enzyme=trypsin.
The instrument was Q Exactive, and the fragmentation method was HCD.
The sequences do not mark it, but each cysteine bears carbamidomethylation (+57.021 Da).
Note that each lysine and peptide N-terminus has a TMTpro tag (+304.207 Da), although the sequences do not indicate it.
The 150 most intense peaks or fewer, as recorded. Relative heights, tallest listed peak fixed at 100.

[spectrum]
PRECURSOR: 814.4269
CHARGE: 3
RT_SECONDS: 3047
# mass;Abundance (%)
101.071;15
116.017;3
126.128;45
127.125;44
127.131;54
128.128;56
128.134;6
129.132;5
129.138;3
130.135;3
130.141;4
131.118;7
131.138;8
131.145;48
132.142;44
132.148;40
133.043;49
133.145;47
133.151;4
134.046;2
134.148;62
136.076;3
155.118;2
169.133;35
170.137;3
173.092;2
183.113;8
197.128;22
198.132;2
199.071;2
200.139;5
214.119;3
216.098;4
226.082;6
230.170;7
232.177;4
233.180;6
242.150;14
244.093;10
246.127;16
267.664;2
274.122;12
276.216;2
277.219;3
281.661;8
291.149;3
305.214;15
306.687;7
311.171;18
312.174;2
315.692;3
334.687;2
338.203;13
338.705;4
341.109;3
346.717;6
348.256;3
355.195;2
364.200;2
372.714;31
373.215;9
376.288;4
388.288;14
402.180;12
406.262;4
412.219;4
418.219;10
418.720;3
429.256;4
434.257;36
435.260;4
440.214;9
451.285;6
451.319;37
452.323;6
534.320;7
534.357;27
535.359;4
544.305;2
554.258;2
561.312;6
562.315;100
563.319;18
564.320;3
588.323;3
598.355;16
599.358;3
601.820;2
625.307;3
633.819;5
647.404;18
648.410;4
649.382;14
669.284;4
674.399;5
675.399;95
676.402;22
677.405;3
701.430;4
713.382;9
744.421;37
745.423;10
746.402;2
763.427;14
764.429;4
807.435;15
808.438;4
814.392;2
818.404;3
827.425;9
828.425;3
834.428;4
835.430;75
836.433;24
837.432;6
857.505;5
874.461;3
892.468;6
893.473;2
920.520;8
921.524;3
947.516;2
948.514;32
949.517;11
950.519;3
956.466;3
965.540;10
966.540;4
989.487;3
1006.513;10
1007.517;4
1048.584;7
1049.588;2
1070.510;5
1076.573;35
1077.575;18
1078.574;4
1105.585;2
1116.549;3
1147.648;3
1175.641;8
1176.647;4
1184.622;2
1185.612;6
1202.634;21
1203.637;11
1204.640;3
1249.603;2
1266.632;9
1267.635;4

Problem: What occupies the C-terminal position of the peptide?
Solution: Lysine [K].

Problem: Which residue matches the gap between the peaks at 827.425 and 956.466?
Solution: With a residue mass of 129.043, glutamate (E) matches the gap of 129.041.

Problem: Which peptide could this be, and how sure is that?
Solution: EQICLQVPVNENDM[+15.9949]K
Assignment confidence: 0.99

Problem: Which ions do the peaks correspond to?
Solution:
m/z 101.071: imm Q
m/z 126.128: tag reporter
m/z 127.125: tag reporter
m/z 127.131: tag reporter
m/z 128.128: tag reporter
m/z 128.134: tag reporter
m/z 129.132: tag reporter
m/z 129.138: tag reporter
m/z 130.135: tag reporter
m/z 130.141: tag reporter
m/z 131.138: tag reporter
m/z 131.145: tag reporter
m/z 132.142: tag reporter
m/z 132.148: tag reporter
m/z 133.043: imm C(cam)
m/z 133.145: tag reporter
m/z 133.151: tag reporter
m/z 134.046: imm C(cam) iso1
m/z 134.148: tag reporter
m/z 169.133: int(VP-CO)
m/z 170.137: int(VP-CO) iso1
m/z 197.128: int(VP)
m/z 198.132: int(VP) iso1
m/z 214.119: int(VN)
m/z 216.098: int(NE-CO)
m/z 226.082: int(NE-H2O)
m/z 242.150: int(QI)
m/z 244.093: int(NE)
m/z 246.127: int(IC-CO)
m/z 274.122: int(IC)
m/z 305.214: cleaved tag
m/z 311.171: int(PVN)
m/z 312.174: int(PVN) iso1
m/z 402.180: int(QIC)
m/z 406.262: a1
m/z 434.257: b1
m/z 435.260: b1 iso1
m/z 440.214: int(PVNE)
m/z 451.319: y1
m/z 452.323: y1 iso1
m/z 534.320: a2
m/z 534.357: y2-CH4SO
m/z 535.359: y2-CH4SO iso1
m/z 544.305: b2-H2O
m/z 554.258: int(PVNEN)
m/z 562.315: b2
m/z 563.319: b2 iso1
m/z 564.320: b2 iso2
m/z 598.355: y2
m/z 599.358: y2 iso1
m/z 601.820: y8-CH4SO++
m/z 625.307: y8-NH3++
m/z 633.819: y8++
m/z 647.404: a3
m/z 648.410: a3 iso1
m/z 649.382: y3-CH4SO
m/z 669.284: int(PVNEND)
m/z 675.399: b3
m/z 676.402: b3 iso1
m/z 677.405: b3 iso2
m/z 713.382: y3
m/z 763.427: y4-CH4SO
m/z 764.429: y4-CH4SO iso1
m/z 807.435: a4
m/z 808.438: a4 iso1
m/z 818.404: b4-NH3
m/z 827.425: y4
m/z 828.425: y4 iso1
m/z 835.430: b4
m/z 836.433: b4 iso1
m/z 837.432: b4 iso2
m/z 892.468: y5-CH4SO
m/z 893.473: y5-CH4SO iso1
m/z 920.520: a5
m/z 921.524: a5 iso1
m/z 948.514: b5
m/z 949.517: b5 iso1
m/z 950.519: b5 iso2
m/z 956.466: y5
m/z 1006.513: y6-CH4SO
m/z 1007.517: y6-CH4SO iso1
m/z 1048.584: a6
m/z 1049.588: a6 iso1
m/z 1070.510: y6
m/z 1076.573: b6
m/z 1077.575: b6 iso1
m/z 1078.574: b6 iso2
m/z 1105.585: y7-CH4SO
m/z 1147.648: a7
m/z 1175.641: b7
m/z 1176.647: b7 iso1
m/z 1202.634: y8-CH4SO
m/z 1203.637: y8-CH4SO iso1
m/z 1204.640: y8-CH4SO iso2
m/z 1249.603: y8-NH3
m/z 1266.632: y8
m/z 1267.635: y8 iso1